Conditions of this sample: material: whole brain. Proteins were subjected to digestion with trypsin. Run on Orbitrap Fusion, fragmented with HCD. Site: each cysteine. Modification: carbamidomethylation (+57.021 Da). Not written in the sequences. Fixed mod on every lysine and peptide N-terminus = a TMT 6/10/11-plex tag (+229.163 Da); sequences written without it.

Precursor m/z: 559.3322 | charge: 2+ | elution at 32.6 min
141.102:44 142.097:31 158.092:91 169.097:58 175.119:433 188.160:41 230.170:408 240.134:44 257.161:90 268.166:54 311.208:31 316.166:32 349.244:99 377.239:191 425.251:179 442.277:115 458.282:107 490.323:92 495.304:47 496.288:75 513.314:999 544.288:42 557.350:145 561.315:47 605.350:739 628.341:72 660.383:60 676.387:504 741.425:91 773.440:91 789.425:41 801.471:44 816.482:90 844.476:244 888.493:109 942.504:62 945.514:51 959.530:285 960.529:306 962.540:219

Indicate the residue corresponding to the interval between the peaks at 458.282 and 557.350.
Peak-to-peak difference 99.068; matches valine (V), residue mass 99.068.

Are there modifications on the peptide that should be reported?
No.

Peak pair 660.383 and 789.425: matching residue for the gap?
The separation is 129.042, consistent with glutamate (E) at residue mass 129.043.

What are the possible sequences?
- VEVPFAAR (99%)

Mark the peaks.
* 158.092 = y1-NH3
* 175.119 = y1
* 230.170 = tag ion
* 458.282 = b2
* 544.288 = y5-NH3
* 557.350 = b3
* 561.315 = y5
* 660.383 = y6
* 789.425 = y7
* 801.471 = b5

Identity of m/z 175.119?
m/z 175.119 is y1: the last residue (R), charge 1+.

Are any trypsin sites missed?
No, none.

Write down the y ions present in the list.
y1, y5, y6 and y7.

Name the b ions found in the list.
b2, b3 and b5.